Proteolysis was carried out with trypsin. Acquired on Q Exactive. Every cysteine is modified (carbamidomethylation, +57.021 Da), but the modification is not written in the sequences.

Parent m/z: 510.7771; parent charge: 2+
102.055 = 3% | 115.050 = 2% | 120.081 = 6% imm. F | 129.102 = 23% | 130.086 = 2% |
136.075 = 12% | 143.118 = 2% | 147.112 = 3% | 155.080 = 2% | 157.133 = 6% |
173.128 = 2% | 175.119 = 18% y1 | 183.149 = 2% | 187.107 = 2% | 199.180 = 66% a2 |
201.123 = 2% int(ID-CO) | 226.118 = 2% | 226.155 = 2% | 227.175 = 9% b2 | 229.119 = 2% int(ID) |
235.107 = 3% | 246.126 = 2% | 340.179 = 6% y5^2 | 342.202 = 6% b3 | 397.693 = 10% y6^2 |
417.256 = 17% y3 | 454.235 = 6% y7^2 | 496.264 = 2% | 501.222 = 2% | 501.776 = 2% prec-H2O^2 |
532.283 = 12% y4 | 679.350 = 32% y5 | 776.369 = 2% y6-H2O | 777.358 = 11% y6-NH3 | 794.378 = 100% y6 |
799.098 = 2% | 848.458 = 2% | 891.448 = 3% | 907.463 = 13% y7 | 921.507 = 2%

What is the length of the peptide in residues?
8 residues in total.

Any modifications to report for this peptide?
No, none to report.

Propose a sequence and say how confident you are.
1) LIDFDNKR (confidence 99%)

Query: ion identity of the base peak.
The ion y6 gives the peak at m/z 794.378; it corresponds to the last 6 residues (DFDNKR), charge 1+.

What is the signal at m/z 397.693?
The m/z 397.693 peak is y6^2, meaning the last 6 residues (DFDNKR), charge 2+.

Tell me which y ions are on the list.
y1, y3, y4, y5, y6 and y7.

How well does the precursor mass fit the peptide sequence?
With a calculated m/z of 510.7773, the error comes to -0.3 ppm.